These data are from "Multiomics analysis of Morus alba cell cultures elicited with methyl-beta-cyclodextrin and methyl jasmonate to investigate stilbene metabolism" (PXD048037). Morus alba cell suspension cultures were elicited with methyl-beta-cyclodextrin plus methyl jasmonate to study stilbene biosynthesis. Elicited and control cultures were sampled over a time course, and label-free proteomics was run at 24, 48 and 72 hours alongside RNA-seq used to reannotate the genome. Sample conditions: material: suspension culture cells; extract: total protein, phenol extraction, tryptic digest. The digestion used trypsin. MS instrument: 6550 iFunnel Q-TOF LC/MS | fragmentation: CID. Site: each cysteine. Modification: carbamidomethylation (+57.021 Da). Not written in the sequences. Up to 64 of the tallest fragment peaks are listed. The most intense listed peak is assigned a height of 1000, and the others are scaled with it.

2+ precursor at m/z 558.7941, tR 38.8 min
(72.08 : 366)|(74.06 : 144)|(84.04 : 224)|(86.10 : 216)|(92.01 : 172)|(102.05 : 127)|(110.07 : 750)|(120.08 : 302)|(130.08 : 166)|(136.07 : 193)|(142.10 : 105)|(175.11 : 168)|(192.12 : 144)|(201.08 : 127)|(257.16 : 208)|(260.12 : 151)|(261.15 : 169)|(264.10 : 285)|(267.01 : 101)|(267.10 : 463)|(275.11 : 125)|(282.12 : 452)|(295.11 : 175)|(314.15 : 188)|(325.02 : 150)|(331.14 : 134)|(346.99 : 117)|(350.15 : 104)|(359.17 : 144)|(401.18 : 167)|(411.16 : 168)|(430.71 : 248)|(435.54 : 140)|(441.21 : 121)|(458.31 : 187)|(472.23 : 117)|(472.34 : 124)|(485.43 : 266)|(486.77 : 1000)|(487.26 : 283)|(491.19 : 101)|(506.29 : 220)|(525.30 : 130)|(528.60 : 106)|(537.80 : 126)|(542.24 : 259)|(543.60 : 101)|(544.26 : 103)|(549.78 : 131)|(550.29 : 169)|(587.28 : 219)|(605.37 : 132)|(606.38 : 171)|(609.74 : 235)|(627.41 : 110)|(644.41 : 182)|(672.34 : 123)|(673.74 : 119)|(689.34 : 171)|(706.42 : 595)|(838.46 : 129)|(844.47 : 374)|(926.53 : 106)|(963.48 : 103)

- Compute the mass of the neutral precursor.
  Computed: 1115.574 Da. Method: (m/z − 1.00728) × 2.

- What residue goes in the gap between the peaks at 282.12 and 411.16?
  Observed 129.04, residue mass 129.04, matched to glutamate (E).

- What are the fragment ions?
  458.31: y4 | 605.37: y5 | 706.42: y6 | 486.77: y8++ | 282.12: b3 | 411.16: b4 | 257.16: y2-NH3 | 549.78: prec-H2O++ | 550.29: prec-NH3++ | 72.08: imm V | 84.04: imm E-H2O | 86.10: imm L/I | 110.07: imm H | 120.08: imm F

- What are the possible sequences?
  SGHETFALVR (firm)